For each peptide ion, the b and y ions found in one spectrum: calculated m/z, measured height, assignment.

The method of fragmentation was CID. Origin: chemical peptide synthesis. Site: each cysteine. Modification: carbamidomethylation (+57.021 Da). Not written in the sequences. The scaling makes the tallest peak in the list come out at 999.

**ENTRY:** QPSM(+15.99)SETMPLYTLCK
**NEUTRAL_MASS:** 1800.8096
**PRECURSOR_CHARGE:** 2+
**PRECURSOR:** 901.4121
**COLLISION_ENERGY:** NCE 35
|m/z (Th)|Height|ion|
|---:|---:|---:|
|307.143|67|y2|
|420.228|67|y3|
|521.275|433|y4|
|676.261|67|b6|
|684.339|233|y5|
|745.340|33|y12^2|
|788.856|100|y13^2|
|797.423|67|y6|
|837.383|333|y14^2|
|894.475|999|y7|
|1025.516|366|y8|
|1126.563|400|y9|
|1255.606|100|y10|
|1281.549|67|b11|
|1342.638|233|y11|
|1576.706|67|y13|

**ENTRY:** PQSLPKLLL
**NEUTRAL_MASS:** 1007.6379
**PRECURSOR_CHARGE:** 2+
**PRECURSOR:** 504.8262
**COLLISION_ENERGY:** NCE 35
|m/z (Th)|Height|ion|
|---:|---:|---:|
|226.119|609|b2|
|245.186|200|y2|
|313.151|160|b3|
|326.195|20|b6^2|
|358.270|40|y3|
|382.737|250|b7^2|
|392.271|20|y7^2|
|426.235|679|b4|
|439.279|539|b8^2|
|456.300|100|y8^2|
|486.365|90|y4|
|523.287|60|b5|
|583.418|639|y5|
|651.382|180|b6|
|696.502|120|y6|
|764.466|270|b7|
|783.534|999|y7|
|877.551|210|b8|
|911.592|50|y8|

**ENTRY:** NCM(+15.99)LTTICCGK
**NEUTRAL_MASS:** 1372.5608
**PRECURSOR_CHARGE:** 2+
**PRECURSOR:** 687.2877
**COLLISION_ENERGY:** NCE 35
|m/z (Th)|Height|ion|
|---:|---:|---:|
|204.134|20|y2|
|275.081|190|b2|
|364.165|170|y3|
|422.116|210|b3|
|524.196|999|y4|
|535.200|290|b4|
|550.251|40|y9^2|
|630.266|380|y10^2|
|636.248|180|b5|
|637.280|410|y5|
|737.296|60|b6|
|738.327|569|y6|
|839.375|759|y7|
|850.380|130|b7|
|952.459|350|y8|
|1010.410|60|b8|
|1099.495|380|y9|
|1170.441|40|b9|
|1227.463|30|b10|